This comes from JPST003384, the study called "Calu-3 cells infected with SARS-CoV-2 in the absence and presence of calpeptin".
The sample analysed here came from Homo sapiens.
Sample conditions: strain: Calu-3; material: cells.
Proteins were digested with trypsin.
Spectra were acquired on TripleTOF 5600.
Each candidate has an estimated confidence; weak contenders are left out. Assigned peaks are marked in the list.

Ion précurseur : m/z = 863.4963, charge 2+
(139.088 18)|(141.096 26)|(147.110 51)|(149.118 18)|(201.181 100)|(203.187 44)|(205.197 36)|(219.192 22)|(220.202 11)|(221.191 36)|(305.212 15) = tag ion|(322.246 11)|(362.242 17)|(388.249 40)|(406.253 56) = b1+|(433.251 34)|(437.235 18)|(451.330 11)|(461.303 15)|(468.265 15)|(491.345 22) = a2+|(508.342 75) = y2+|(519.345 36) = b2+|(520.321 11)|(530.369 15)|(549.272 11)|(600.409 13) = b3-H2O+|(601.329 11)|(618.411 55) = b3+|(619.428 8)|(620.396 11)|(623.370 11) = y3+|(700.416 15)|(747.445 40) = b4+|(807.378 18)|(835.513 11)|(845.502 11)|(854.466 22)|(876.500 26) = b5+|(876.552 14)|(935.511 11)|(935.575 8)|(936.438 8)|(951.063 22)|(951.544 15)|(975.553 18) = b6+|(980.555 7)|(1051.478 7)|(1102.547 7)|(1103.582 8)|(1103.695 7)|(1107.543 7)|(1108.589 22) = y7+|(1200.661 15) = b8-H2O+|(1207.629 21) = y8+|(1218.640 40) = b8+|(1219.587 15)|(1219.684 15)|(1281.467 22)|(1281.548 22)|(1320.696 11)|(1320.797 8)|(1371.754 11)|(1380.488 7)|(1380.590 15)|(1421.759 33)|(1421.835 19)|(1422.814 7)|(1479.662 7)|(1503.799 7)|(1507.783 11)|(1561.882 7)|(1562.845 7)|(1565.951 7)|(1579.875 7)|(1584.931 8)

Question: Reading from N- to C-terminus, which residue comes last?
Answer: K = lysine.

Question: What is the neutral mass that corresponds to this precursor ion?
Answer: Subtract 1.00728 from the m/z and multiply the result by 2: 1724.978 Da.

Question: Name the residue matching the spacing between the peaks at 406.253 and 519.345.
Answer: The residue matching the gap of 113.092 is leucine or isoleucine (L/I), residue mass 113.084.

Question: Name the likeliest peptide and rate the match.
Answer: (itraq8)-TIVEEVQDGK(itraq8), probability 99%

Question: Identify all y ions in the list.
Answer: y2, y3, y7 and y8.

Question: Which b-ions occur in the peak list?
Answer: b1, b2, b3, b4, b5, b6 and b8.

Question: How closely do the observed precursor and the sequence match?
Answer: We calculate m/z 863.4958, so the error is +0.6 ppm.

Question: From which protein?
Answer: Keratin, type I cytoskeletal 17 (KRT17, Q04695), residues 410 to 419.